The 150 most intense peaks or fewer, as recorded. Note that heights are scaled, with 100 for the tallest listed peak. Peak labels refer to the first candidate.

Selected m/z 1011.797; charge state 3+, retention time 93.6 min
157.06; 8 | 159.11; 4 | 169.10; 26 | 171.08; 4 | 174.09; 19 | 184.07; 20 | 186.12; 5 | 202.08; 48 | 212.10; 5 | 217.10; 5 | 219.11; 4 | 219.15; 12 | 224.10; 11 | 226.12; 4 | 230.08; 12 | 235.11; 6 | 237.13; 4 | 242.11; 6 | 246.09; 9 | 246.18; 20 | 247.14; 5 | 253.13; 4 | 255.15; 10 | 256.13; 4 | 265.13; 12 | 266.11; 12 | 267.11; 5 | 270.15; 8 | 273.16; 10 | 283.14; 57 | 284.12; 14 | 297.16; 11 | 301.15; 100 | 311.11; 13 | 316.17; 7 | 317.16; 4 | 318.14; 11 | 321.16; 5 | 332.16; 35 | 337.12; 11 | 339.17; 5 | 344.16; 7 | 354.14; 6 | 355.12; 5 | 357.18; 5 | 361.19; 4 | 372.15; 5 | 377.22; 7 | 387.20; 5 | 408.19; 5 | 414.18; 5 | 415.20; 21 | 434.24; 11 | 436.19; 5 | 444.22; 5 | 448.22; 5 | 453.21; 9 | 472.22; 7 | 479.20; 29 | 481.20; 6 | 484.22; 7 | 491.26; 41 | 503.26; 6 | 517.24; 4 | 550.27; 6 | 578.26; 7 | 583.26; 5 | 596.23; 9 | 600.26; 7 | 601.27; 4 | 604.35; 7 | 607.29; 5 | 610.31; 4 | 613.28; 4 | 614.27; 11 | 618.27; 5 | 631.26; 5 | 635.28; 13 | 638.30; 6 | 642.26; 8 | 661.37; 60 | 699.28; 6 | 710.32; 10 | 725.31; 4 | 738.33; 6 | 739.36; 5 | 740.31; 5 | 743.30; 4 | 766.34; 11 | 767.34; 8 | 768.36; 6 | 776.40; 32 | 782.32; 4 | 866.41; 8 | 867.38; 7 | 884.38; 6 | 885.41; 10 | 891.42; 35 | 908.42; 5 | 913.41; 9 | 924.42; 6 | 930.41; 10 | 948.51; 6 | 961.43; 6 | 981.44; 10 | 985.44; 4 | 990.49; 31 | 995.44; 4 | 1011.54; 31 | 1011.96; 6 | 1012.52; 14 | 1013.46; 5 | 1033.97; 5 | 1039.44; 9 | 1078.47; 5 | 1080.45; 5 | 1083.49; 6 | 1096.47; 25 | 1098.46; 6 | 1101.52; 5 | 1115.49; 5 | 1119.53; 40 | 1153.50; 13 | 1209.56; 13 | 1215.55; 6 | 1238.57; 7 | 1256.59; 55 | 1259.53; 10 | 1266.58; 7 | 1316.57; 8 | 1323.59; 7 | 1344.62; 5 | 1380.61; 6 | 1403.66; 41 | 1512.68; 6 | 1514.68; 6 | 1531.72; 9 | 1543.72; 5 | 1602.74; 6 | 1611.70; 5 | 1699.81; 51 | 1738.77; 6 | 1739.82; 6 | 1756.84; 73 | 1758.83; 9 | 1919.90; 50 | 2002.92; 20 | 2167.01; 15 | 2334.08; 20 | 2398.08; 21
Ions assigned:
mz,ion
246.18,y2
377.22,y3
434.24,y4
491.26,y5
604.35,y6
661.37,y7
776.40,y8
891.42,y9
990.49,y10
1119.53,y11
1256.59,y12
1403.66,y13
1531.72,y14
1699.81,y16
1756.84,y17
1919.90,y18
1033.97,y19²⁺
2398.08,y22
202.08,b2
301.15,b3
448.22,b4
1101.52,y11-H2O
1238.57,y12-H2O
1514.68,y14-NH3
2002.92,y19-CH4SO
2334.08,y22-CH4SO
184.07,b2-H2O
283.14,b3-H2O
284.12,b3-NH3
517.24,b5-H2O
1096.47,b10-H2O
1259.53,b11-H2O
174.09,a2
273.16,a3
169.10,int. PA
217.10,int. FS-H2O
219.15,int. VF-CO
226.12,int. GPA
235.11,int. FS
246.09,int. GGM
247.14,int. VF
267.11,int. HE
270.15,int. TPA
297.16,int. PAQ
311.11,int. YM(ox)
318.14,int. YGP
332.16,int. PAY
357.18,int. STPA
414.18,int. FHE
444.22,int. PAQF
479.20,int. PAYM(ox)
481.20,int. HEVD
642.26,int. PAYM(ox)Y
699.28,int. PAYM(ox)YG
710.32,int. PAQFHE
Rank 1: NSVFSTPAYM(ox)YGPAQFHEVDDGIGGMVK
Estimated probability: 0.99
Could also be: none close
Modifications: oxidation on M10; Calculated monoisotopic mass: 3032.3684 Da; Backbone bonds with an ion: 21 of 27; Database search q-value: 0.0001; Protein match: DJ-1/PfpI domain-containing protein (g.25156, A0A1B6FG62); Position in protein: 117-144; Precursor neutral mass: 3032.369 Da; Stretches of unproven order: N1-S2, S5-T6, P7-Y9, P13-A14, V27-K28

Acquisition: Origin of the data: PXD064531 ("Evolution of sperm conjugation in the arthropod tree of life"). Spermatostyles microdissected from seminal vesicles, sperm removed, solubilised in Laemmli buffer, separated by SDS-PAGE into 4 slices, in-gel trypsin digestion; nanoLC C18 90 min gradient on Orbitrap Fusion Lumos, data-dependent top-20 CID MS/MS. The protease here was trypsin. Instrument of acquisition: Orbitrap Fusion Lumos.